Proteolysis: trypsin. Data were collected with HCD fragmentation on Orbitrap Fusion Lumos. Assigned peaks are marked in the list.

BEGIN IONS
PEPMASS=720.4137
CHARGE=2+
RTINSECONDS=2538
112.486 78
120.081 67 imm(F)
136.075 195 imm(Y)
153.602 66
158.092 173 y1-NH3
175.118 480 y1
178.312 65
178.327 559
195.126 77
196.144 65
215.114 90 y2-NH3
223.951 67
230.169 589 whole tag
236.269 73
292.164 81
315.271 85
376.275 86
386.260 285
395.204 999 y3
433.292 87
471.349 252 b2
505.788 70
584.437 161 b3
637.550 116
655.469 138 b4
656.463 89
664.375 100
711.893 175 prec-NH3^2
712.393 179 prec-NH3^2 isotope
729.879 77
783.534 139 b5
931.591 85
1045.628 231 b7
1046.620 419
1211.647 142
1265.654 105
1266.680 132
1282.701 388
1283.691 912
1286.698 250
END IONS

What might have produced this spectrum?
LK[TMT6plex]LAQFDYGR (confident, 99%)

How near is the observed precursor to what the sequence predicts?
Compared with the calculated m/z (720.4140), the error amounts to -0.5 ppm.

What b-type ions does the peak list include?
b2, b3, b4, b5 and b7.

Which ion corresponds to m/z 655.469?
m/z 655.469 is b4: the first 4 residues (LKLA), charge 1+.

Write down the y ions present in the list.
y1 and y3.